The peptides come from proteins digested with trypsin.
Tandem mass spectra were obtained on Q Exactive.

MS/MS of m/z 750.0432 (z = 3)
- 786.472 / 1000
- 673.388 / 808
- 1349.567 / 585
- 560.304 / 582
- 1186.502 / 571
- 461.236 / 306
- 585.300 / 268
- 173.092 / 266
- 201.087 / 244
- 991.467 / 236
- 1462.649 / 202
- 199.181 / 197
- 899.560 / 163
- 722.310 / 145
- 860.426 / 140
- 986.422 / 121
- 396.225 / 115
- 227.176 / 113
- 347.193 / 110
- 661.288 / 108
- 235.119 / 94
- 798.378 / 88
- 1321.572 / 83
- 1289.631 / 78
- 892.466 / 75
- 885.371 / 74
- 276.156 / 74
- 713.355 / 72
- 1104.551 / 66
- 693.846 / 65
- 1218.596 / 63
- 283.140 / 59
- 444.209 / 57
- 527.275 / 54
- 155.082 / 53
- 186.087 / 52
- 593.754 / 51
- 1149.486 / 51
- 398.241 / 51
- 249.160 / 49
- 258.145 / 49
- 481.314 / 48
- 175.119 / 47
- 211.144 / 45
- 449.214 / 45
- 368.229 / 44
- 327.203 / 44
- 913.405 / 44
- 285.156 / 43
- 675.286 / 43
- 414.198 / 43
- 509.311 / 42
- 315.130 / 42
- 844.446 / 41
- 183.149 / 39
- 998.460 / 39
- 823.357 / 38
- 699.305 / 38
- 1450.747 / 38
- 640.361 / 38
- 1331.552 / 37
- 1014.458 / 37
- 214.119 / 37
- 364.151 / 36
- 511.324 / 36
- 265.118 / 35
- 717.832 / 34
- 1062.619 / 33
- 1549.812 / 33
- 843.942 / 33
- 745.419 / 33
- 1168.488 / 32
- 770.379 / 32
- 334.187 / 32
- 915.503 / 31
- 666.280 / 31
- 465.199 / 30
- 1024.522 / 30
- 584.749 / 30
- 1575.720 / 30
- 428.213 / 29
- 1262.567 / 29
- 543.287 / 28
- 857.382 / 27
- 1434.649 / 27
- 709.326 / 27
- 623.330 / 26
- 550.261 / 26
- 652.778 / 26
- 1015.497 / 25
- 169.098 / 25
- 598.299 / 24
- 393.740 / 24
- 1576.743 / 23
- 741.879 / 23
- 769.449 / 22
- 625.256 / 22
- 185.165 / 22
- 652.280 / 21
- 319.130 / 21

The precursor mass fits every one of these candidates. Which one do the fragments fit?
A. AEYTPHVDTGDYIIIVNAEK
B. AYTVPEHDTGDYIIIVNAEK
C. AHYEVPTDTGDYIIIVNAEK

Best fit: A
A count of matched b and y ions gives 27 for A, 19 for B and 19 for C.

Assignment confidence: 99%
Fragment ions: 173.092 (a2+), 186.087 (int NA), 199.181 (int II-CO), 201.087 (b2+), 214.119 (int VN), 227.176 (int II), 235.119 (int PH), 258.145 (y2-H2O+), 265.118 (int YT), 276.156 (y2+), 285.156 (int VNA), 315.130 (int NAE), 327.203 (int IVN), 334.187 (int PHV), 347.193 (y3+), 364.151 (b3+), 393.740 (y7++), 398.241 (int IVNA), 414.198 (int VNAE), 444.209 (y4-NH3+), 449.214 (int PHVD), 461.236 (y4+), 465.199 (b4+), 550.261 (int PHVDT), 560.304 (y5+), 584.749 (b11-H2O++), 593.754 (b11++), 666.280 (b12-H2O++), 673.388 (y6+), 675.286 (b12++), 699.305 (b6+), 769.449 (y7-NH3+), 770.379 (a7+), 786.472 (y7+), 798.378 (b7+), 843.942 (y15++), 844.446 (y15++ iso1), 892.466 (y16++), 899.560 (y8+), 913.405 (b8+), 1014.458 (b9+), 1024.522 (y18++), 1062.619 (y9+), 1168.488 (b11-H2O+), 1186.502 (b11+), 1321.572 (a12+), 1331.552 (b12-H2O+), 1349.567 (b12+), 1434.649 (a13+), 1450.747 (y13+), 1462.649 (b13+), 1549.812 (y14+), 1575.720 (b14+), 1576.743 (b14+ iso1)